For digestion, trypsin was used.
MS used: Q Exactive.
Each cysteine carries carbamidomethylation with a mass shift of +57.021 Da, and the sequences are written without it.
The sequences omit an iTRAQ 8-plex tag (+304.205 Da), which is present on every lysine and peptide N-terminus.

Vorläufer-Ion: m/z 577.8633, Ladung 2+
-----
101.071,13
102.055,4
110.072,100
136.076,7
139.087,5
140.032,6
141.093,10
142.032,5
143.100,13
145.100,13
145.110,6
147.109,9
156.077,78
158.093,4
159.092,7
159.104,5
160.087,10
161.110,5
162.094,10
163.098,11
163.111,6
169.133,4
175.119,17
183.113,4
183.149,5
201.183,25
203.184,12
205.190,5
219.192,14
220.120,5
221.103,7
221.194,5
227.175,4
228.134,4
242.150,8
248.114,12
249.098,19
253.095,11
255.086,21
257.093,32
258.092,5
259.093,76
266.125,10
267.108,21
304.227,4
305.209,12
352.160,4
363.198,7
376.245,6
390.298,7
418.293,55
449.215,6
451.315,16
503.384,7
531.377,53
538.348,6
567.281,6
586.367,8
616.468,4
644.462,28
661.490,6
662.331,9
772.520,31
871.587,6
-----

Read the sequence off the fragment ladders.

Precursor (2+) at m/z 577.8633: neutral mass 1153.712 Da.

b ladder (N-terminus first), start = proton (1.007):
b1 418.293: +417.286 = L/I with the terminal +304.21
b2 531.377: +113.084 = L/I
b3 644.462: +113.085 = L/I
b4 772.520: +128.058 = Q
b5 871.587: +99.067 = V
Last b ion to MH+ minus water: 265.12 = a gap that could be H + Q

Sequence with mass gaps: LLLQV[265.12]. Mass does not tell L from I, so L stands for either.

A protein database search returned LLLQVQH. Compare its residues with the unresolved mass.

265.12: QH, 265.117 by calculation
Its calculated mass is 1153.713 Da, and the precursor gives 1153.712.

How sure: 98%
What each peak is: Imm-H 110.072, y1+ 156.077, b1+ 418.293, b2+ 531.377, b4+ 772.520, b3+ 644.462, y2-NH3+ 267.108, Imm-Q 101.071, whole tag 305.209, y2-H2O+ 266.125, int LQ 242.150, a1+ 390.298, a2+ 503.384, b5+ 871.587, int QV 228.134, a3+ 616.468, int LL 227.175